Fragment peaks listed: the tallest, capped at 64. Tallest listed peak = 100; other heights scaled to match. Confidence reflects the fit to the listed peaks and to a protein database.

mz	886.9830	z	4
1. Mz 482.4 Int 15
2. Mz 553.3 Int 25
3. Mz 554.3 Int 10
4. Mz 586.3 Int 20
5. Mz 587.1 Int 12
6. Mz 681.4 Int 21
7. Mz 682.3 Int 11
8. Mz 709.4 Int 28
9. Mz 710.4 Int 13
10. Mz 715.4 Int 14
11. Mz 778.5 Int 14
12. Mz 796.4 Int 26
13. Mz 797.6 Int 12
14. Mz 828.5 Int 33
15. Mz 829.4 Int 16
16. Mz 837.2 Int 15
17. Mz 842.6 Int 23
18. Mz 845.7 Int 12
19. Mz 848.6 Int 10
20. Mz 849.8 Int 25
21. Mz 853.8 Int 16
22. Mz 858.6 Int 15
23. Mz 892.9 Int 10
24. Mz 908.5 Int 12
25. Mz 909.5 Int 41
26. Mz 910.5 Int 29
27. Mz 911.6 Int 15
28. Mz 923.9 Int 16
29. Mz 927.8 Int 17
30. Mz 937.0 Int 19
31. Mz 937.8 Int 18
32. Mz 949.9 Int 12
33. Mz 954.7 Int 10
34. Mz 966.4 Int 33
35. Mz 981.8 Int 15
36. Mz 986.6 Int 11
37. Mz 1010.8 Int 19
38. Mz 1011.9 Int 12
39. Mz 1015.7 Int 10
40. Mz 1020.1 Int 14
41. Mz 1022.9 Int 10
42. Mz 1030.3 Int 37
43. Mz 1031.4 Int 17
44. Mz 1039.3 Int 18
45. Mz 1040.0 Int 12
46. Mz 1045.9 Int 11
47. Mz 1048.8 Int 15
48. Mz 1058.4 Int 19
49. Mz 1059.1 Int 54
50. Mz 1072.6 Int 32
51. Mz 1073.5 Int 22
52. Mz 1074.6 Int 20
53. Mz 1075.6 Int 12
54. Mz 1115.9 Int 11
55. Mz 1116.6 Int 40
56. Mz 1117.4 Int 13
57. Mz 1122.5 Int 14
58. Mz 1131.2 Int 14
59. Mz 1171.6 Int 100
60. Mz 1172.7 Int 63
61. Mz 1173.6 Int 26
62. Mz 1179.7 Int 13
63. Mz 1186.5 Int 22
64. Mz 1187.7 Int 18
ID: [+42.0106]-AAARPTVSIYNKDGSVSSETLALPFVFKAPIRP
Conf.: 99%
PTMs: acetylation on the N-terminus
Calculated monoisotopic mass: 3543.9090 Da
Mass error: -1.7 ppm
Cleavages seen: 16 of 32
Protein match: Large ribosomal subunit protein uL4B (rpl401, Q9P784)
Position in protein: 2-34
Taxon: Schizosaccharomyces pombe
Observed mass: 3543.903 Da
Residues whose order the peaks leave open: A1-V7, I9-Y10, E19-A22, F25-V26, A29-P33
Fragment assignments: 553.3 is y5, 554.3 is y5 iso1, 681.4 is y6, 682.3 is y6 iso1, 709.4 is b7, 710.4 is b7 iso1, 715.4 is b13++, 796.4 is b8, 797.6 is b8 iso1, 828.5 is y7, 829.4 is y7 iso1, 909.5 is b9 or y8-H2O, 923.9 is b18++, 937.0 is y17++, 986.6 is y18++, 1030.3 is y19++, 1059.1 is y20++, 1072.6 is b10, 1073.5 is b10 iso1, 1074.6 is y9, 1075.6 is y9 iso1, 1116.6 is y21++, 1131.2 is b22++, 1171.6 is y10, 1172.7 is y10 iso1, 1186.5 is b11

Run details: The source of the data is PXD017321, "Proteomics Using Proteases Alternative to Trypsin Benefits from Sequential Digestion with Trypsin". Sample source (organism): Schizosaccharomyces pombe OY26. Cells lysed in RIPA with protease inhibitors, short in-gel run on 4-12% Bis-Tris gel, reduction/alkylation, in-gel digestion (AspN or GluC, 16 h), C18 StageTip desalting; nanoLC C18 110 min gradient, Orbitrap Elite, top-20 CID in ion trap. The digesting enzyme was Asp-N. Mass spectrometer LTQ Orbitrap Elite, fragmentation CID. Expect fragment mass errors of up to 0.5 m/z.